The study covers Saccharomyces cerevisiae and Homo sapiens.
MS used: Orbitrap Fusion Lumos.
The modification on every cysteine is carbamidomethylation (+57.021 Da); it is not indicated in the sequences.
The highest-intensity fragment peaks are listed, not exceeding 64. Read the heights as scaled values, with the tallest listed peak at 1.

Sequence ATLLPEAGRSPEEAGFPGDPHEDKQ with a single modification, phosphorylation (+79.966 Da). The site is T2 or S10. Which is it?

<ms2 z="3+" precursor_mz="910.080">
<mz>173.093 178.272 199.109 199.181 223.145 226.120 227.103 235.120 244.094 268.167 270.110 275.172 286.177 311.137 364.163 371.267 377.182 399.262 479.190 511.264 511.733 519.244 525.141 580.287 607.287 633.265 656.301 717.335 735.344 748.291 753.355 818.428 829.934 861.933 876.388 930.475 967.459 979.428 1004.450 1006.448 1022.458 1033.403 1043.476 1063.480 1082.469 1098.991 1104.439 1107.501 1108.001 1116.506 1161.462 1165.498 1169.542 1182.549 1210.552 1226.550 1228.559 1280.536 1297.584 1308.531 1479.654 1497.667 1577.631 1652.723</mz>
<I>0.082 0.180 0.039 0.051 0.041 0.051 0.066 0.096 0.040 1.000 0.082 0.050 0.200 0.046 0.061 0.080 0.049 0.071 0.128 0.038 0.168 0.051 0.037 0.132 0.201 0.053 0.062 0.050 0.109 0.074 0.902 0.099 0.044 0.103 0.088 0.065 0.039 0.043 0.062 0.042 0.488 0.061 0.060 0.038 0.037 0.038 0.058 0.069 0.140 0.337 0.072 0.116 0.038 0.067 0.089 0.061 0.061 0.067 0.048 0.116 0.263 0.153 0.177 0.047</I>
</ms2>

The modification is located at S10, i.e. ATLLPEAGRS[Phospho]PEEAGFPGDPHEDKQ. A fit to b2 at 173.093, b3 at 286.177 and y21++ at 1165.498 is obtained with S10 and not with T2.

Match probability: 0.99
Labelled peaks: [(275.172, "y2"), (519.244, "y4"), (656.301, "y5"), (753.355, "y6"), (377.182, "y6++"), (1022.458, "y9"), (511.733, "y9++"), (1226.550, "y11"), (1297.584, "y12"), (1652.723, "y15"), (1165.498, "y21++"), (173.093, "b2"), (286.177, "b3"), (399.262, "b4"), (735.344, "y6-H2O"), (1004.450, "y9-H2O"), (1116.506, "y21-H3PO4++"), (268.167, "b3-H2O"), (371.267, "a4"), (199.109, "int. PE-CO"), (227.103, "int. PE"), (235.120, "int. PH"), (270.110, "int. PGD"), (364.163, "int. PHE"), (479.190, "int. DPHE"), (511.264, "int. PEAGR"), (607.287, "int. PHEDK"), (633.265, "int. PGDPHE")]